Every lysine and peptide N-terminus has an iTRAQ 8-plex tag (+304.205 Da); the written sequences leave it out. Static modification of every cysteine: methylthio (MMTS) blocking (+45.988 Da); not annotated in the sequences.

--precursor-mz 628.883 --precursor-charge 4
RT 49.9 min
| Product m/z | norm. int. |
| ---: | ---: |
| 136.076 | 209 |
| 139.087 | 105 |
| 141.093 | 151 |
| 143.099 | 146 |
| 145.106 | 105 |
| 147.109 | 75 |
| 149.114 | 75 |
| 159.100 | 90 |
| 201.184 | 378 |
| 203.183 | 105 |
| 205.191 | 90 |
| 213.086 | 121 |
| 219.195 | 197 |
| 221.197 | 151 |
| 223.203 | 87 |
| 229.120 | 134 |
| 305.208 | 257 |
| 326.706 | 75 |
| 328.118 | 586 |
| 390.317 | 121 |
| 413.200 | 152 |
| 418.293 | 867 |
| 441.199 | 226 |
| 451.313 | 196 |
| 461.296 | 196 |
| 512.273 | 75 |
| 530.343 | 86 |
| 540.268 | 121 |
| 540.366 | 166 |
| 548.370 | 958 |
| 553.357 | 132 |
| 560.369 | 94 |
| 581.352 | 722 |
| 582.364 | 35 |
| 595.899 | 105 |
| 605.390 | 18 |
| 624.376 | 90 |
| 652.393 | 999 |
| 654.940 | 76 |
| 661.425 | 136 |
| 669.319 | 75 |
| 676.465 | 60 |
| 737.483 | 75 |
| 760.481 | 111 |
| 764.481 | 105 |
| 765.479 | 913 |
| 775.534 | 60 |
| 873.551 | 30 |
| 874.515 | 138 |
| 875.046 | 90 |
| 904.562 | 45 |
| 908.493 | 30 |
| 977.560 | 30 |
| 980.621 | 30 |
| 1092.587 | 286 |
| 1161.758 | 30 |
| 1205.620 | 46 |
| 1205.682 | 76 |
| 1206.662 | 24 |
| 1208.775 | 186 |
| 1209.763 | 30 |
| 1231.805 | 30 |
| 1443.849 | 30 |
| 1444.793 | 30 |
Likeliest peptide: IYALPDDLVEVKPK (prob. 99%)
Modifications: only the fixed ones
Elemental formula: C96[13C]21H194N25[15N]3O31
Bond coverage: 11 of 13
Protein: Plastin-1 (PLS1, Q14651)
Position in protein: 598-611
Organism: Homo sapiens
Precursor neutral mass: 2511.503 Da
Residues whose order the peaks leave open: P5-D6, V11-K12
Annotation: 136.076 = Imm-Y, 213.086 = internal PD, 305.208 = intact tag, 418.293 = b1, 451.313 = y1, 540.366 = y4^2, 548.370 = y2, 553.357 = a2, 581.352 = b2, 595.899 = y5-18^2, 624.376 = precursor-18^4, 652.393 = b3, 737.483 = a4, 760.481 = internal VEVK, 765.479 = b4, 874.515 = y10^2, 977.560 = b6, 1092.587 = b7, 1205.682 = b8, 1208.775 = y5

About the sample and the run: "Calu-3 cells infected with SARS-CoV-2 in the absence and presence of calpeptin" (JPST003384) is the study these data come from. Organism: Homo sapiens. Conditions of this sample: strain: Calu-3; material: cells. Protease for the digest: trypsin. Acquired on TripleTOF 5600.